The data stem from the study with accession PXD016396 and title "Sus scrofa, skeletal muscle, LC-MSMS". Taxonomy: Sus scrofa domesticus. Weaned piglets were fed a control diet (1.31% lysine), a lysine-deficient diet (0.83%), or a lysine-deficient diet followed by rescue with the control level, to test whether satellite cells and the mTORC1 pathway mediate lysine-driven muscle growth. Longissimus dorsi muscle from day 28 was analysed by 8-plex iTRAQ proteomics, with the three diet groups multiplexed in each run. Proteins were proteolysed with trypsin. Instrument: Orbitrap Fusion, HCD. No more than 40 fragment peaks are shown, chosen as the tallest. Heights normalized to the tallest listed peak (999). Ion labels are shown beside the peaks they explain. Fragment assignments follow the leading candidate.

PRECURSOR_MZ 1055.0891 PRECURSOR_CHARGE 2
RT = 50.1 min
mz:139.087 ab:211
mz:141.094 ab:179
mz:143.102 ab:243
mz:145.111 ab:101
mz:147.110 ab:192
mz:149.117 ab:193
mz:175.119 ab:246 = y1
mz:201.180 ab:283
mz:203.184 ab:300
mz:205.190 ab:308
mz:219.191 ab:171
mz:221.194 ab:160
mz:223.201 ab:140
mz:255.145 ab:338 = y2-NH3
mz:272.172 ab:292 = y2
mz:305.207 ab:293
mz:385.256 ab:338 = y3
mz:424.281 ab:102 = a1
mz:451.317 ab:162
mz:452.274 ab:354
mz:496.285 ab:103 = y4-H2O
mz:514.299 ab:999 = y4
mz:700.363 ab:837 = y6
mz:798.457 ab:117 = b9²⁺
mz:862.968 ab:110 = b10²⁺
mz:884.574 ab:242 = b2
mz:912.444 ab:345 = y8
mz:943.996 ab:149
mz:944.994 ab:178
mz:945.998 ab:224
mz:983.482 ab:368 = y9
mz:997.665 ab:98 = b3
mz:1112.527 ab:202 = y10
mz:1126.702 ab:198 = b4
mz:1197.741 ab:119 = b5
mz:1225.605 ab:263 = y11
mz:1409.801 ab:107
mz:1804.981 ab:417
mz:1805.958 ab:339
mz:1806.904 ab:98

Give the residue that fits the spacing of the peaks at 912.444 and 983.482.
The distance between the peaks is 71.038, which fits the residue mass of alanine (A), 71.037.

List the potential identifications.
1. [iTRAQ8plex]-FK[iTRAQ8plex]LEAPDADELPR (0.99)

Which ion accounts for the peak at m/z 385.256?
m/z: 385.256 | Ion: y3 | Description: the last 3 residues (LPR), charge 1+

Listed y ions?
y1, y2, y3, y4, y6, y8, y9, y10 and y11.

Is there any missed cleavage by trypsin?
Uncut after K2; total 1.

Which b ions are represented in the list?
b2, b3, b4, b5, b9 and b10.